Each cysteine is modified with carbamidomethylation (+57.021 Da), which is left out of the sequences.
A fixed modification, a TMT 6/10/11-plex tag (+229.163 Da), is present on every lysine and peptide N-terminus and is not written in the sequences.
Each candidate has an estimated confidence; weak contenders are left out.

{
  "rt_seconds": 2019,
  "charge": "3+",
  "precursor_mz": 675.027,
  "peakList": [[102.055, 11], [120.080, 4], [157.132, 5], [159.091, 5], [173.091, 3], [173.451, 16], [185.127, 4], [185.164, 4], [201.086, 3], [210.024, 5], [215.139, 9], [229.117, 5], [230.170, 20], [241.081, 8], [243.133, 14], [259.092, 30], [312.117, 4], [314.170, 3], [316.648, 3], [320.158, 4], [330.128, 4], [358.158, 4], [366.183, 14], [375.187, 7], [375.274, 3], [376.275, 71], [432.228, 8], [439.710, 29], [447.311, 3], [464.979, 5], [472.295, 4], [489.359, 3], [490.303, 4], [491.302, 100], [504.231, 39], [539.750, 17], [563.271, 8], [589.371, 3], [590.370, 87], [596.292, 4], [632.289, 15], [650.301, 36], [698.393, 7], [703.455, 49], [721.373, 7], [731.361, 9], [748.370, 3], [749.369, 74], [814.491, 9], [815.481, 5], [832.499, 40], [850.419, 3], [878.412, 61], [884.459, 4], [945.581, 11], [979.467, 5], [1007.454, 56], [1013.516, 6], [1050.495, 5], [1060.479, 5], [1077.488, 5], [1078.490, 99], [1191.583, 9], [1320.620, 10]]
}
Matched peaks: y1 (376.275); y2 (491.302); y3 (590.370); y4 (703.455); y5 (832.499); y6 (945.581); b2 (432.228); b3 (563.271); b4 (650.301); b5 (749.369); b6 (878.412); b7 (1007.454); b8 (1078.490); b9 (1191.583); b10 (1320.620); y5-H2O (814.491); b4-H2O (632.289); b5-H2O (731.361); b8-H2O (1060.479); a5 (721.373); a6 (850.419); a8 (1050.495); internal AI-CO (157.132); internal EA-CO (173.091); internal AI (185.127); internal EA (201.086); internal IE-CO (215.139); internal VE (229.117); internal EE-H2O (241.081); internal IE (243.133); internal EE (259.092); internal EEA-H2O (312.117); internal EAI (314.170); internal EEA (330.128); internal VEE (358.158); imm(E) (102.055); whole tag (230.170)
Match: SDMSVEEAIELVDK
Confidence in the match: confident, 99%
Other candidates: n/a
Formula: C81[13C]8H149N17[15N]2O31S; Monoisotopic mass: 2022.0597 Da; Bond coverage: 12 of 13; Precursor neutral mass: 2022.059 Da; Residues the ladder does not order: S1-D2

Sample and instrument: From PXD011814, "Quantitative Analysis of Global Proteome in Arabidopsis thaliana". The sample was sourced from Arabidopsis thaliana. Quantitative proteomics of Arabidopsis thaliana seedlings comparing the gr1 mutant with wild type. Samples were TMT 6-plex labelled, pooled and fractionated by high pH reverse-phase HPLC, so each run is one fraction of the mixed sample. Recorded for this sample: material: seedling. Digested with trypsin. Fragmentation by HCD; spectra measured on Q Exactive.